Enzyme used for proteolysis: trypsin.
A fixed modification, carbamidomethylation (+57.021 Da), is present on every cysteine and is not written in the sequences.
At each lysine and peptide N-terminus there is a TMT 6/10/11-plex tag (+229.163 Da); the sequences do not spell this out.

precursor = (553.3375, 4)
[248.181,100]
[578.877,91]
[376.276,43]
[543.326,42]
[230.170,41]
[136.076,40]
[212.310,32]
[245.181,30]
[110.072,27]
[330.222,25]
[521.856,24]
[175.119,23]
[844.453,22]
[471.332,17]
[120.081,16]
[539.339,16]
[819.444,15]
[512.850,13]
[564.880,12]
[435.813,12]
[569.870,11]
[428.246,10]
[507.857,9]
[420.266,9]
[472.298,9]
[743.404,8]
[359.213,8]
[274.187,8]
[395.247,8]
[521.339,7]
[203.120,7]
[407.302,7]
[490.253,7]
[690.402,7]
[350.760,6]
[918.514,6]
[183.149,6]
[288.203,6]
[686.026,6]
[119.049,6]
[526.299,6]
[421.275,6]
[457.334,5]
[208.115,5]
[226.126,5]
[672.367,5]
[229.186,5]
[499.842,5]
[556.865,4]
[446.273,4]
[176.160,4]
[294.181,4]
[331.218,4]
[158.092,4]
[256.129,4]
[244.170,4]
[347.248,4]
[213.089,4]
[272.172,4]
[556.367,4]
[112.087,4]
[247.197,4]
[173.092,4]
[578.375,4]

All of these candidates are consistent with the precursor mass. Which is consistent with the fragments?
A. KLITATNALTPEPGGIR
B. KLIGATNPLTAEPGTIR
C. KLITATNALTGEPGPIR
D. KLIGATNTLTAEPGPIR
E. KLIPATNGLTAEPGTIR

KLIGATNPLTAEPGTIR, candidate B.

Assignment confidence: 0.99
Annotation:
imm(R-NH3)	112.087
y1-NH3	158.092
y1	175.119
intact tag	230.170
internal PGT	256.129
y2	288.203
b2(2+)	350.760
b3(2+)	407.302
b4(2+)	435.813
y4	446.273
b5(2+)	471.332
b6-H2O(2+)	512.850
b6(2+)	521.856
y5-NH3	526.299
y5	543.326
b7-H2O(2+)	569.870
b7(2+)	578.877
y6	672.367
y7	743.404
y8	844.453